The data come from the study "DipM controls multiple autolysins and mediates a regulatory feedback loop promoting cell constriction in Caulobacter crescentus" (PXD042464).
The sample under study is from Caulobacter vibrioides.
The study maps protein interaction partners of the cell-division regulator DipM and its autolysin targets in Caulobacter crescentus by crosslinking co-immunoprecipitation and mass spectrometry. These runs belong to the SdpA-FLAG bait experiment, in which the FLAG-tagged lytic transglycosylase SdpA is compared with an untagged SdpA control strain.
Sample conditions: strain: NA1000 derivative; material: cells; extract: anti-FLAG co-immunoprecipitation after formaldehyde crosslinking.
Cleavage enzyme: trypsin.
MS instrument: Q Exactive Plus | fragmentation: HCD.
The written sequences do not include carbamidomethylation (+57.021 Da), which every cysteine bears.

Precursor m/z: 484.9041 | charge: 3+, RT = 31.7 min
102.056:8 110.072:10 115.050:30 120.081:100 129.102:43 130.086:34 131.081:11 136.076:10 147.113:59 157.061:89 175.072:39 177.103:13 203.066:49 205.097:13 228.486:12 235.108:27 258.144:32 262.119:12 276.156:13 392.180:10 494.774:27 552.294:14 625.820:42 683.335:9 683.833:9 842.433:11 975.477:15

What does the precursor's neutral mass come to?
Taking the proton mass 1.00728 off the m/z and then multiplying by 3 gives 1451.690 Da.

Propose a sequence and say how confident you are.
{"SDFDSLRDQIEK": "99%"}

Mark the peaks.
120.081 (imm(F)), 147.113 (y1), 203.066 (b2), 129.102 (y1-H2O), 625.820 (y10^2+), 175.072 (a2), 130.086 (y1-NH3), 258.144 (y2-H2O), 494.774 (y8^2+), 552.294 (y9^2+), 276.156 (y2), 683.833 (y11^2+ M+1), 683.335 (y11^2+), 102.056 (imm(E))

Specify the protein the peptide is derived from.
Flagellin FljK (fljK, P18913), residues 115 to 126.

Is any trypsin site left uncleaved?
Uncut after R7; total 1.

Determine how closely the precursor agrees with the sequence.
theoretical_mz=484.9037; error=+0.8 ppm.

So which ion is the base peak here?
The annotation at m/z 120.081 is imm(F), which stands for the immonium ion of phenylalanine.